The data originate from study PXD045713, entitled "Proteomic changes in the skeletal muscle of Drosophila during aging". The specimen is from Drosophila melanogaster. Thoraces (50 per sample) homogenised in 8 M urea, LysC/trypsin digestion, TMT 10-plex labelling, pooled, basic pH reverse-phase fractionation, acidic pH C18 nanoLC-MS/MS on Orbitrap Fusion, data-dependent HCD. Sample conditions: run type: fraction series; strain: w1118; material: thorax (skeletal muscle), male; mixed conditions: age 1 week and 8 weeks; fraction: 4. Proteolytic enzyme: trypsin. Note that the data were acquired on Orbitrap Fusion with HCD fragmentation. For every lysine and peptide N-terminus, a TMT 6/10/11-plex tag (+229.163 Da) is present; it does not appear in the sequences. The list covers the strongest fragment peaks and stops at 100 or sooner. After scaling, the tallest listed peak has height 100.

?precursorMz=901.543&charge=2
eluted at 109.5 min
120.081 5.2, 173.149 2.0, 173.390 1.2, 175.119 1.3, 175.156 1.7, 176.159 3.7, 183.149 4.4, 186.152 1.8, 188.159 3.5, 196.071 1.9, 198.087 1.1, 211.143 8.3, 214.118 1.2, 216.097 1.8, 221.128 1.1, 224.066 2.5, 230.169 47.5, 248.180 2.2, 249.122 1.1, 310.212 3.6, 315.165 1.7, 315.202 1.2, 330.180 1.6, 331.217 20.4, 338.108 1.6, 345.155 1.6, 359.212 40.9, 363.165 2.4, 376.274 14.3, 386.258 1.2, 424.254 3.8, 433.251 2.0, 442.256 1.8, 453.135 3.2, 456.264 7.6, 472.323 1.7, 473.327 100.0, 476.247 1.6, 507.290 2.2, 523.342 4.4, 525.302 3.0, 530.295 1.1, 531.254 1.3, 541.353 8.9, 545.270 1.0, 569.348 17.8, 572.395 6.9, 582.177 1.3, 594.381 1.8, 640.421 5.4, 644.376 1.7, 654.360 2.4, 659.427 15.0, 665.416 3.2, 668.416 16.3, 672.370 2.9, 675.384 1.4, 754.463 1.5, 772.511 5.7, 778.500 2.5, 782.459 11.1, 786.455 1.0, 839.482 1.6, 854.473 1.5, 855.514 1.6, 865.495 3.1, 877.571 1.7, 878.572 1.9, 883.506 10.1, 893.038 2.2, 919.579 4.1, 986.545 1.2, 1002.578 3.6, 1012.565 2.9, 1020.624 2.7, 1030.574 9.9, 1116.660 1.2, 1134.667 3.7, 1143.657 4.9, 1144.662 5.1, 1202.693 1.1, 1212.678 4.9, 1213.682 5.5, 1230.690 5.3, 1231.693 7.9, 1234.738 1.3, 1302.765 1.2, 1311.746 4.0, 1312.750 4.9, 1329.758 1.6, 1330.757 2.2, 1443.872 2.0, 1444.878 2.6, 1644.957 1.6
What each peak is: 376.274 = y1 +K | 473.327 = y2 +P | 572.395 = y3 +V | 659.427 = y4 +S | 772.511 = y5 +I | 919.579 = y6 +F | 1020.624 = y7 +T | 1134.667 = y8 +N | 1443.872 = y11 +PLV | 359.212 = b1 +E | 456.264 = b2 +P | 569.348 = b3 +L | 668.416 = b4 +V | 782.459 = b5 +N | 883.506 = b6 +T | 1030.574 = b7 +F | 1143.657 = b8 +I | 1230.690 = b9 +S | 1329.758 = b10 +V | 1116.660 = y8-H2O | 865.495 = b6-H2O | 1012.565 = b7-H2O | 1212.678 = b9-H2O | 1311.746 = b10-H2O | 331.217 = a1 | 541.353 = a3 | 640.421 = a4 | 754.463 = a5 | 855.514 = a6 | 1002.578 = a7 | 1202.693 = a9 | 183.149 = int PL-CO | 198.087 = int NT-H2O | 211.143 = int PL | 214.118 = int VN | 216.097 = int NT | 221.128 = int TF-CO | 249.122 = int TF | 310.212 = int PLV | 315.165 = int VNT | 345.155 = int NTF-H2O | 363.165 = int NTF | 424.254 = int PLVN | 476.247 = int NTFI | 525.302 = int PLVNT | 672.370 = int PLVNTF | 120.081 = immonium F | 230.169 = cleaved tag | 1144.662 = b8 13C | 1213.682 = b9-H2O 13C | 1231.693 = b9 13C | 1312.750 = b10-H2O 13C | 1330.757 = b10 13C | 1444.878 = y11 13C
What it could be:
1. EPLVNTFISVPK (very strong, 99%)
Mods: only the fixed ones
Molecular formula: C79[13C]8H142N16[15N]2O22
Theoretical neutral mass: 1801.0755 Da
Source protein: Trafficking protein particle complex subunit 5 (Trs31, Q7K2Q8)
Location: 127-138
Organism: Drosophila melanogaster
Observed mass: 1801.071 Da